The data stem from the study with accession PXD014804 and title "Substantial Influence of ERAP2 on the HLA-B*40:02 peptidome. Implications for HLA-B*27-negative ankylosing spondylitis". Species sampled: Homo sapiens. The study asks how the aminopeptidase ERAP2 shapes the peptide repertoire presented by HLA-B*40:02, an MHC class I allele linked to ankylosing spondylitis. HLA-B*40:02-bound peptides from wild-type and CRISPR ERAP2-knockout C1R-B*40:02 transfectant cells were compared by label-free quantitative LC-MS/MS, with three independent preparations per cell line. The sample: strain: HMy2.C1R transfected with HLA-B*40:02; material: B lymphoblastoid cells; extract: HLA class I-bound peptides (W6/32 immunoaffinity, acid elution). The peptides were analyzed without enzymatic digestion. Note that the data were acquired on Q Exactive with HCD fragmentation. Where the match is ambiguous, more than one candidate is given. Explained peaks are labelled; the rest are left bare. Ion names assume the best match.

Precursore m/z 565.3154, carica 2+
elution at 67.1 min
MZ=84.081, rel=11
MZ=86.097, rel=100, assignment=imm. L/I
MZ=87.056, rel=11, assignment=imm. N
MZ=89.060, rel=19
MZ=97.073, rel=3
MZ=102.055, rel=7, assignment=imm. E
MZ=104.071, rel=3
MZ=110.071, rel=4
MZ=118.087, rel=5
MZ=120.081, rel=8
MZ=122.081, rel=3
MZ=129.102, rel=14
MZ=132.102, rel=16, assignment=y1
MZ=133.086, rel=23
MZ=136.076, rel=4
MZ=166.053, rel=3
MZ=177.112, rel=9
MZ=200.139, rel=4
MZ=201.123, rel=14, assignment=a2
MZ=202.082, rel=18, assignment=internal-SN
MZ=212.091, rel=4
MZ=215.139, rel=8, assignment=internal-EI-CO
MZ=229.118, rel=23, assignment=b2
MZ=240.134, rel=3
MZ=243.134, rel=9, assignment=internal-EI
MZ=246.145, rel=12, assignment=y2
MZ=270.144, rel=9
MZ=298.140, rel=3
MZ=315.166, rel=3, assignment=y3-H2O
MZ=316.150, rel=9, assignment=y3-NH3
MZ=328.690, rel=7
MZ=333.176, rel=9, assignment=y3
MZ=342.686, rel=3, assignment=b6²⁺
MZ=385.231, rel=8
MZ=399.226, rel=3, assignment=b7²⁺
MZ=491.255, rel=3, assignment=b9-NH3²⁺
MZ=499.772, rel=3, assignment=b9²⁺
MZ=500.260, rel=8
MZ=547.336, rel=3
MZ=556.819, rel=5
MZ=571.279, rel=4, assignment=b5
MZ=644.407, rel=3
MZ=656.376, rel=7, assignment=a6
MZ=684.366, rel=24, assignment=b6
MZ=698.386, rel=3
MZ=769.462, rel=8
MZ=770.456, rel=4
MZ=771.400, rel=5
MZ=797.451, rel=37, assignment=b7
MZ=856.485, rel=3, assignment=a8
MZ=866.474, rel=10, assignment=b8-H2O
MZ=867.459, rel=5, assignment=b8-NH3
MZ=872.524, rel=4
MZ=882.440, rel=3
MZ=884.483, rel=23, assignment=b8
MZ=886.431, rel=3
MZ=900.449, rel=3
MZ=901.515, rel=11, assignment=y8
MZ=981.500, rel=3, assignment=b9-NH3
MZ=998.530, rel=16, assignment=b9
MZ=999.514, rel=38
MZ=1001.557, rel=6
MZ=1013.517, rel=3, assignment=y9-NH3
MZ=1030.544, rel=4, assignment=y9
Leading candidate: VEGREIISNL (99%)
Molecular formula: C48H84N14O17 | Monoisotopic mass: 1128.6139 Da | Precursor mass error: +2.1 ppm | Backbone bonds with an ion: 7 of 9 | Protein's organism: Homo sapiens | Order taken from the database: G3-E5